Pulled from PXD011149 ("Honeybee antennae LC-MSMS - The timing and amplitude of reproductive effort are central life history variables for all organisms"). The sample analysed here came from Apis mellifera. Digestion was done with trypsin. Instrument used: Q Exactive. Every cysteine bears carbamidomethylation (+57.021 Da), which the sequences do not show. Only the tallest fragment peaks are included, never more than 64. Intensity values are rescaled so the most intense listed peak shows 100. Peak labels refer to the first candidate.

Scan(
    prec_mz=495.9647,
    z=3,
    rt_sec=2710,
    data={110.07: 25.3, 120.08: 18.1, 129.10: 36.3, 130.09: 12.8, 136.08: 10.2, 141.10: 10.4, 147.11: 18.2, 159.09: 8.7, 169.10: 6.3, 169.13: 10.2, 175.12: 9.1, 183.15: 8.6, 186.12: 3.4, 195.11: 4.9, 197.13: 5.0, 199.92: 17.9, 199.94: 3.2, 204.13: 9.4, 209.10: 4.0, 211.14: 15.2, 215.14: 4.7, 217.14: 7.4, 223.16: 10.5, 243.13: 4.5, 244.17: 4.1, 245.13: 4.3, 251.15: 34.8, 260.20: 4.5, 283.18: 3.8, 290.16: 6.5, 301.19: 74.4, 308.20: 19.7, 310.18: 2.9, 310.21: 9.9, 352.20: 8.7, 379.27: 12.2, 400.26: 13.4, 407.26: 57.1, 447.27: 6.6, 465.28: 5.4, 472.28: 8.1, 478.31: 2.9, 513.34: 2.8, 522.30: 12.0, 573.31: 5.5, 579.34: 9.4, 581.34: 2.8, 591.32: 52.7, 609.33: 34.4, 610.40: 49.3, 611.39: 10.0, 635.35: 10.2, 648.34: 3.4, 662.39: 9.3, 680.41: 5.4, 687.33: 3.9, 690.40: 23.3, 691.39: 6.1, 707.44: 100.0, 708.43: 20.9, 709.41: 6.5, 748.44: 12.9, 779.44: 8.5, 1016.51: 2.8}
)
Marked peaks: y1 147.11; y2 204.13; y3 301.19; y4 400.26; y5 513.34; y6 610.40; y7 707.44; b2 251.15; b3 352.20; b4 465.28; b5 522.30; b6 609.33; b8 779.44; y1-H2O 129.10; y1-NH3 130.09; y2-H2O 186.12; y3-H2O 283.18; b4-H2O 447.27; b6-H2O 591.32; b7-H2O 690.40; a2 223.16; a6 581.34; internal-AP-CO 141.10; internal-AP 169.10; internal-VP-CO 169.13; internal-PI-CO 183.15; internal-PP 195.11; internal-VP 197.13; internal-PI 211.14; internal-LT 215.14; internal-PPI 308.20; internal-PPIV 407.26; imm. H 110.07
Rank 1: HLTIGSVAPPIVPGK
Estimated confidence: 0.99
Not ruled out: none found
PTMs: none
Formula: C69H116N18O18
Calculated monoisotopic mass: 1484.8715 Da
Share of listed intensity explained: 74%
Bonds covered: 12 of 14
From protein: Pyrimidodiazepine synthase (552118, A0A7M7LSY6)
Residues: 5-19
Organism: Apis mellifera
Neutral mass: 1484.872 Da
Order not shown by the fragments: H1-L2, V7-A8